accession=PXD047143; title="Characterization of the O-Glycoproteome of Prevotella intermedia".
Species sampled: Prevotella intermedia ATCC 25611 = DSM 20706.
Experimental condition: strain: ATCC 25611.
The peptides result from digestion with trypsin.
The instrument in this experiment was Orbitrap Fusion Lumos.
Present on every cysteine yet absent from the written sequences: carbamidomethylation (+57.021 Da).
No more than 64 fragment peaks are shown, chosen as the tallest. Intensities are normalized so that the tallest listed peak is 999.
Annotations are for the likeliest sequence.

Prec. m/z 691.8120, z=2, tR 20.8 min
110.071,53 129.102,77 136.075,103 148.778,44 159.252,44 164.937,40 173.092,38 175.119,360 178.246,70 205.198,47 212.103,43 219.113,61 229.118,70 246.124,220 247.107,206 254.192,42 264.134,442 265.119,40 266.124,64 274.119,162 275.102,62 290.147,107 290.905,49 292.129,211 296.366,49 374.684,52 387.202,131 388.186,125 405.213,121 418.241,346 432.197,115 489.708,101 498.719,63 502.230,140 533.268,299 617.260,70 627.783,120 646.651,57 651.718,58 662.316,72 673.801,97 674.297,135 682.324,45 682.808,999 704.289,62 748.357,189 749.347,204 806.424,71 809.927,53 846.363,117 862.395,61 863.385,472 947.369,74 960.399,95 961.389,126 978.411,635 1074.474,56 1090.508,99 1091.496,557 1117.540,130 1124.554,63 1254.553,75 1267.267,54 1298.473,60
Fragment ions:
y1+ +R	175.119
y2+ +D	290.147
y3+ +K	418.241
y4+ +N[Deamidated]	533.268
y5+ +E	662.316
y6+ +S	749.347
y7+ +N	863.385
y7++	432.197
y8+ +D	978.411
y8++	489.708
y9+ +L	1091.496
y10+ +Y	1254.553
y10++	627.783
b2+ +QY	292.129
b3+ +L	405.213
y7-NH3+	846.363
y8-H2O+	960.399
y8-NH3+	961.389
y9-NH3+	1074.474
b2-H2O+	274.119
b2-NH3+	275.102
b3-H2O+	387.202
b3-NH3+	388.186
b4-H2O+	502.230
b5-NH3+	617.260
b6-NH3+	704.289
b8-H2O+	947.369
a2+	264.134
precursor-H2O++	682.808
internal LD	229.118
immonium Y	136.075
Peptide matches:
1. QYLDNSEN[Deamidated]KDR | 99%
Modified residues: deamidation on N8 | Formula: C56H87N17O24 | Theoretical neutral mass: 1381.6110 Da | Intensity explained: 73% | Cleavages seen: 10 of 10 | Measured neutral mass: 1381.609 Da | Order not fixed by the main ion series: none